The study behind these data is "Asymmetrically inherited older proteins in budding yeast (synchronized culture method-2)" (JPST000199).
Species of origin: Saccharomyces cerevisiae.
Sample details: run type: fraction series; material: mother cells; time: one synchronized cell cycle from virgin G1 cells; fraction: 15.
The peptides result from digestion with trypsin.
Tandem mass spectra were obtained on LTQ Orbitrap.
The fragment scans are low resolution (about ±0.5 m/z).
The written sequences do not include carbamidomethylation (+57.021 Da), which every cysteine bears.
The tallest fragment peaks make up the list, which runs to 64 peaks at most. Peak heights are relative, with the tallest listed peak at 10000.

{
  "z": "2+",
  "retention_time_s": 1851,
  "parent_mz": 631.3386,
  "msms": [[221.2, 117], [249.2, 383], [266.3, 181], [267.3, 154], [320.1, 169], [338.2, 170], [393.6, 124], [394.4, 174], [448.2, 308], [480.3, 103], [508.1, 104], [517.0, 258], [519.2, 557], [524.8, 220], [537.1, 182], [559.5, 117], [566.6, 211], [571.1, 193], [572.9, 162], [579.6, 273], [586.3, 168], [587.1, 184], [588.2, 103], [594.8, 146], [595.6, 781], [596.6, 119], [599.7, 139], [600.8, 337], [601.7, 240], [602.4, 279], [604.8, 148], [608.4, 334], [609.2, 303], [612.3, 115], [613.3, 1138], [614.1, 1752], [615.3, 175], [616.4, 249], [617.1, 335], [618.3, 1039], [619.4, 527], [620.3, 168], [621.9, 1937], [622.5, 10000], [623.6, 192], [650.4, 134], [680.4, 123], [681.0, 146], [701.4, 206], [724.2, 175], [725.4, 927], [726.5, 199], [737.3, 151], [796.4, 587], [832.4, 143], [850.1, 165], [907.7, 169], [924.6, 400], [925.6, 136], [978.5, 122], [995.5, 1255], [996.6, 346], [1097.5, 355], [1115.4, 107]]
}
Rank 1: EHAQAVTMQLK[Label:13C(6)]
Certainty: 0.99
Chemical formula: C47[13C]6H90N16O17S | Theoretical neutral mass: 1260.6592 Da | Explained intensity: 50% | Cleavages seen: 3 of 10 | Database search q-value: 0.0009 | Protein: Protein GDS1 (GDS1, P41913) | Taxon: Saccharomyces cerevisiae | Observed mass: 1260.663 Da | Order not shown by the fragments: E1-H2, A3-Q4, V6-K11
Assignments: 725.4 = y6, 796.4 = y7, 995.5 = y9, 608.4 = y5-18, 448.2 = b4-18, 519.2 = b5-18, 618.3 = b6-18, 622.5 = precursor-18^2, 726.5 = y6 isotope, 996.6 = y9 isotope